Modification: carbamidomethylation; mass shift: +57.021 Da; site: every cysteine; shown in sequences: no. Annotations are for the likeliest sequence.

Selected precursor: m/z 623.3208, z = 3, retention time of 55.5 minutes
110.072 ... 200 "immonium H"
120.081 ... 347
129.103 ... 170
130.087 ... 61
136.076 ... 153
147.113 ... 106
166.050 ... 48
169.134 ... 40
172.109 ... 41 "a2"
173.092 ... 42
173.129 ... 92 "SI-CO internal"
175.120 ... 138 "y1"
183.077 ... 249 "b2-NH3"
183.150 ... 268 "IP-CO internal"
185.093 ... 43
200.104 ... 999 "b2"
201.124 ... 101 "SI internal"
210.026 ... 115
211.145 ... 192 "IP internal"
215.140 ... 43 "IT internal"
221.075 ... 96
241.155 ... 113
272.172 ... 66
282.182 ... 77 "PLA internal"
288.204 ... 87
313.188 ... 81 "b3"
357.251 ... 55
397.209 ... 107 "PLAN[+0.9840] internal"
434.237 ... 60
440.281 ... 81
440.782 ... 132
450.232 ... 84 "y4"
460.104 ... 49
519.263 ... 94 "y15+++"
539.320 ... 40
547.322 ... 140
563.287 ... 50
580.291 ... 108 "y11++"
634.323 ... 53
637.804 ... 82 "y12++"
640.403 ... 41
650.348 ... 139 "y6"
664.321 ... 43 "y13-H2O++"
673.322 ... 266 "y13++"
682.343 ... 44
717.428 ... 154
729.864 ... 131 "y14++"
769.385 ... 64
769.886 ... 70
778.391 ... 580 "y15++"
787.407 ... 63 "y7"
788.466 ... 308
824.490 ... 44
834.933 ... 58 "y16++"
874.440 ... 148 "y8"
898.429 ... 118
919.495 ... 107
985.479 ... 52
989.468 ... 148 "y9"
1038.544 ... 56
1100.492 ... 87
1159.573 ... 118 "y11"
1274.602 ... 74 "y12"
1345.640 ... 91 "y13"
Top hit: AQIPLAN[+0.9840]GLDSHSITSSR
Posterior probability: 0.99
Close rivals: -
PTMs: deamidation on N7
Monoisotopic mass: 1866.9436 Da
Explained intensity: 59%
Protein match: Ubiquitin carboxyl-terminal hydrolase 47 (USP47, Q96K76)
Residues: 977-994
Organism: Homo sapiens
Measured neutral mass: 1866.941 Da
Order taken from the database: A1-Q2, G8-L9, S13-I14, T15-S17

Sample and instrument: The sample is from Homo sapiens. Recorded for this sample: material: bladder tissue; method: LC-MS/MS, Q Exactive HF. Fragmentation mode: HCD.